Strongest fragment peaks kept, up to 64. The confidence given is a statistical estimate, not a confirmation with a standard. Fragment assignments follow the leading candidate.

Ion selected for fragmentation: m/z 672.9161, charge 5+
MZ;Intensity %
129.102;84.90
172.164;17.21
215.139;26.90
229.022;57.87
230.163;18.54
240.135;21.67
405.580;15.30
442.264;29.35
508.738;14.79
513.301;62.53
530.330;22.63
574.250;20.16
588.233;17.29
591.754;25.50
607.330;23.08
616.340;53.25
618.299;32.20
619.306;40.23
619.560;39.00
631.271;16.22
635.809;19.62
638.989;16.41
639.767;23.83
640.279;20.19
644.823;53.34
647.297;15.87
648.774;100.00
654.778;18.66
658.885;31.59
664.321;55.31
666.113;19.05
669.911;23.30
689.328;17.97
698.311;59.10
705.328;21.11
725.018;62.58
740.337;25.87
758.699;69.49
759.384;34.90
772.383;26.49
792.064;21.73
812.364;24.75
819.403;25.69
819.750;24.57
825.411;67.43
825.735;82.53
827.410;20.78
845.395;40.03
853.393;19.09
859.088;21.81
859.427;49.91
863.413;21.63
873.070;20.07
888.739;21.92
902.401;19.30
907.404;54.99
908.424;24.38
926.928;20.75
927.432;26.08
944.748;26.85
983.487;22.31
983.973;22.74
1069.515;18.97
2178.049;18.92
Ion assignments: {"y5": 588.23, "y7": 853.39, "y10^2": 591.75, "y11^2": 648.77, "y12^2": 698.31, "y14^2": 812.36, "y19^3": 740.34, "y22^3": 845.40, "y24^3": 907.40, "y29^5": 647.30, "b4": 442.26, "b5": 513.30, "b8": 827.41, "b17^2": 926.93, "b17^3": 618.30, "b18^2": 983.49, "y11-H2O^2": 639.77, "b2-H2O": 240.14, "b17^2 isotope": 927.43}
First choice: KELAAQGESDLHKNSEDLVNAEEKHDETHS, 0.90
Calculated monoisotopic mass: 3359.5502 Da
Error: -1.8 ppm
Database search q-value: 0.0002
Species: Homo sapiens
Precursor neutral mass: 3359.544 Da
Stretches of unproven order: E2-A4, G7-E8, S9-L11, H12-E16, A21-E23, K24-H25, D26-S30

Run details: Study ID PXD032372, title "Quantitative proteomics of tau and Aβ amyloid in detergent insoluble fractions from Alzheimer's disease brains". Species: Homo sapiens. Proteolysis: Lys-N. Spectra were acquired by HCD fragmentation; the instrument was Orbitrap Eclipse.